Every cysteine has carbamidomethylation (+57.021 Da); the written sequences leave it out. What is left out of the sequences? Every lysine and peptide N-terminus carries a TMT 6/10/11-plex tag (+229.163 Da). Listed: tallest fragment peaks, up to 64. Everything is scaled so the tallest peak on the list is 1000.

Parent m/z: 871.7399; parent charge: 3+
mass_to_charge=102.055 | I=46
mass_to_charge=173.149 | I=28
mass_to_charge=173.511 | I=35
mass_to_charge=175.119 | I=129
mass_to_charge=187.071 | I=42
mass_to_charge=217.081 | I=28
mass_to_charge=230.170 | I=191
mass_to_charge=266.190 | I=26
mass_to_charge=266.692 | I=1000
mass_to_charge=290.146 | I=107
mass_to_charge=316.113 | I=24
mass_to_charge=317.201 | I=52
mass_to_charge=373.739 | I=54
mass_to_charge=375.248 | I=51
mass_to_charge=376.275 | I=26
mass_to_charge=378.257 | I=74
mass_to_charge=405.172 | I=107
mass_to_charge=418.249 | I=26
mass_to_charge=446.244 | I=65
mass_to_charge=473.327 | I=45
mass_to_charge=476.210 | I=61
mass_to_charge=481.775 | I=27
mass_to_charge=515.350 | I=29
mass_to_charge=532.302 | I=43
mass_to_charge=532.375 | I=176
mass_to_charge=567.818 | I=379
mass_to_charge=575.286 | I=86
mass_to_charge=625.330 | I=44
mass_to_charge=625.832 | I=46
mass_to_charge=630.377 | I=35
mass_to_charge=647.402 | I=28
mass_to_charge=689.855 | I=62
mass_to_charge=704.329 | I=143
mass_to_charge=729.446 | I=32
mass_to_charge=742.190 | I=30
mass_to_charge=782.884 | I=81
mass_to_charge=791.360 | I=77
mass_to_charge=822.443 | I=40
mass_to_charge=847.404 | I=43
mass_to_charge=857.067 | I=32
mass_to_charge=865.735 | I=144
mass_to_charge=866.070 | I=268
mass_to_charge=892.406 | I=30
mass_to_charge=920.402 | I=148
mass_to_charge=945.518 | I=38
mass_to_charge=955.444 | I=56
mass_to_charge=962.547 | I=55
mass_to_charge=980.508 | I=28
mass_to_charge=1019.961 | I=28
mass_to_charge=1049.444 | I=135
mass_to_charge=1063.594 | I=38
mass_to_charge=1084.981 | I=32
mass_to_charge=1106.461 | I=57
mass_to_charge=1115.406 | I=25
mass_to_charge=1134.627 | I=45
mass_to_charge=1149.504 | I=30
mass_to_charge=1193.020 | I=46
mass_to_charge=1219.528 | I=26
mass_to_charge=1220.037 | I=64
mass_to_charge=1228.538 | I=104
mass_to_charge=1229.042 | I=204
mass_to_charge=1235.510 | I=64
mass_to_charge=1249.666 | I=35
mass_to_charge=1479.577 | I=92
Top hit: SQ(+0.98)EESEEGEEDATSEVDKR, 0.99
Modified residues: deamidation on Q2
Bond coverage: 17 of 18
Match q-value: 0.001
Protein: Secretogranin-1 (CHGB, P05060)
Position in protein: 259-277
Observed mass: 2612.198 Da
Residues the ladder does not order: S14-E15
Ions assigned:
102.055 imm. E
175.119 y(1)
187.071 int(EG)
217.081 int(ES)
230.170 cleaved tag
266.692 y(2)^2
316.113 int(EEG)
317.201 b(1)
373.739 y(4)^2
418.249 a(2)
446.244 b(2)
481.775 y(6)^2
515.350 y(2)-NH3
532.302 y(7)^2
532.375 y(2)
567.818 y(8)^2
575.286 b(3)
625.330 y(9)^2
625.832 y(9)^2 M+1
630.377 y(3)-NH3
647.402 y(3)
689.855 y(10)^2
704.329 b(4)
729.446 y(4)-NH3
782.884 y(12)^2
791.360 b(5)
847.404 y(13)^2
865.735 parent-H2O^3
866.070 parent-NH3^3
892.406 a(6)
920.402 b(6)
945.518 y(6)-NH3
955.444 y(15)^2
962.547 y(6)
1019.961 y(16)^2
1049.444 b(7)
1063.594 y(7)
1106.461 b(8)
1134.627 y(8)
1220.037 b(18)^2
1235.510 b(9)
1249.666 y(9)
1479.577 b(11)

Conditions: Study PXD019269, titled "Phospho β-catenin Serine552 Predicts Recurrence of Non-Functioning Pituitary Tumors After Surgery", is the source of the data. Organism(s): Homo sapiens. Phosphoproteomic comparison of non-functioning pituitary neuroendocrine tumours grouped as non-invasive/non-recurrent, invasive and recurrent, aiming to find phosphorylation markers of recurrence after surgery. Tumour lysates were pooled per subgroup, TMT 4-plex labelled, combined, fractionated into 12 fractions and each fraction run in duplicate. Experimental condition: material: pituitary tumour tissue; clinical group: non-functioning pituitary tumour; extract: TiO2 phosphopeptide enrichment; tmt channels: non-invasive/non-recurrent (126), invasive (127, 129), recurrent (130); fraction: bRPLC fraction 12. Digestion: trypsin. MS2 spectra: HCD, acquired on LTQ Orbitrap.